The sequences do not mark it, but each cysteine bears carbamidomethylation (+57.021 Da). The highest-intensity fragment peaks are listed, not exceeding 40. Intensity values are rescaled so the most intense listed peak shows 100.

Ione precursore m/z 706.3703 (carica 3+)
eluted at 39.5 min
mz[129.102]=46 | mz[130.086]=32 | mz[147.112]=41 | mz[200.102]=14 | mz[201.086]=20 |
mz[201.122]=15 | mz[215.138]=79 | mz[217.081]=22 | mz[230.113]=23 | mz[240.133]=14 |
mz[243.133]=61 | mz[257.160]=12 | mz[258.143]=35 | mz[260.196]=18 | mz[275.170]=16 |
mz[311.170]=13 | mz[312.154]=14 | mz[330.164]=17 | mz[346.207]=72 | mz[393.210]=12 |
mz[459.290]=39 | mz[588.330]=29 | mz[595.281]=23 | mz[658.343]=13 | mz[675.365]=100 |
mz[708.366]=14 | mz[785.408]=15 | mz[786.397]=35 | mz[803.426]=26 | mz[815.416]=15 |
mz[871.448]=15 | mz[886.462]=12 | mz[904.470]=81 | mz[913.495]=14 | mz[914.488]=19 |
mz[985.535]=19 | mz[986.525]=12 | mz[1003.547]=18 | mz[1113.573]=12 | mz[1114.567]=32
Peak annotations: y1-18 at 129.102 | y1-17 at 130.086 | y1 at 147.112 | internal AQ at 200.102 | internal AE at 201.086 | internal VT at 201.122 | a2 at 215.138 | internal ES at 217.081 | internal TQ at 230.113 | b2 at 243.133 | y2-18 at 257.160 | y2-17 at 258.143 | y2 at 275.170 | b3-18 at 312.154 | b3 at 330.164 | y3 at 346.207 | y7-18^2+ at 393.210 | y4 at 459.290 | y5 at 588.330 | y6-17 at 658.343 | y6 at 675.365 | y7-18 at 785.408 | y7-17 at 786.397 | y7 at 803.426 | b7 at 815.416 | b16^2+ at 886.462 | y8 at 904.470 | b8 at 914.488 | b9 at 985.535 | y9-17 at 986.525 | y9 at 1003.547 | b10 at 1114.567
Peptide call: LESEKLN(+0.98)VAEVTQSEIAQK
Reliability: leaning, 65%
Competing matches: LESEKLNVAEVTQSEIAQK as its M+1 isotope, doubtful, 35%
Either deamidation, or the instrument picked a heavier isotope.
From protein: Alpha-parvin (PARVA, Q9NVD7)
Taxon: Homo sapiens
Measured neutral mass: 2116.089 Da

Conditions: Taxonomy: Homo sapiens. For digestion, trypsin was used. Fragmentation = HCD.